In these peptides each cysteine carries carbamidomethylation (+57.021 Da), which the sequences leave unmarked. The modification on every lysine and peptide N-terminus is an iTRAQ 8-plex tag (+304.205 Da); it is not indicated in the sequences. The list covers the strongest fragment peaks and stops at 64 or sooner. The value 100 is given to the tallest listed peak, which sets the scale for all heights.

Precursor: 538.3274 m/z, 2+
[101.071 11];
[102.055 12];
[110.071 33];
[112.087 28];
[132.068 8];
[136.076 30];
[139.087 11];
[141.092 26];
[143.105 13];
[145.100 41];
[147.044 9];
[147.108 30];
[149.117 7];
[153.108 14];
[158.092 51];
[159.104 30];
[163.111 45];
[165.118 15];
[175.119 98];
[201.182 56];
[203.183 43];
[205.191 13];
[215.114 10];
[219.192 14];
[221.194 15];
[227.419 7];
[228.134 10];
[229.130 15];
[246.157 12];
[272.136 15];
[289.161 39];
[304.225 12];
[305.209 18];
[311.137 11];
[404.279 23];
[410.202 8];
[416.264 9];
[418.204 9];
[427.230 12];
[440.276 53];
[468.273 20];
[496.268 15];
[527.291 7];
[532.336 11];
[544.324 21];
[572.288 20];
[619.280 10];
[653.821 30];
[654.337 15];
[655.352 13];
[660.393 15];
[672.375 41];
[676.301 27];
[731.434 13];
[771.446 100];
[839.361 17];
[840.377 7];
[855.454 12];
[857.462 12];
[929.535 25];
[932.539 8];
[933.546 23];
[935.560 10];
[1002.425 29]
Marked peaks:
175.119  y1
246.157  y2
416.264  y4
544.324  y5
672.375  y6
404.279  b1
532.336  b2
660.393  b3
731.434  b4
158.092  y1-17
229.130  y2-17
527.291  y5-17
655.352  y6-17
427.230  QQAV internal
101.071  Q immonium
112.087  R-17 immonium
Proposed sequence: VQQAVAR
Conf.: almost certain
Calculated mass: 1074.6452 Da | Precursor error: -4.6 ppm | Share of listed intensity explained: 27% | Taxon: Capra hircus | Neutral mass: 1074.640 Da

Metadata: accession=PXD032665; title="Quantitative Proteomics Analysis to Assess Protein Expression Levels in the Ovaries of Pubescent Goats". Species: Capra hircus. The sample: strain: Anhui white goat; material: ovary; itraq mix: prepubertal and pubertal ovaries. Enzyme: trypsin. Acquisition instrument: Q Exactive HF.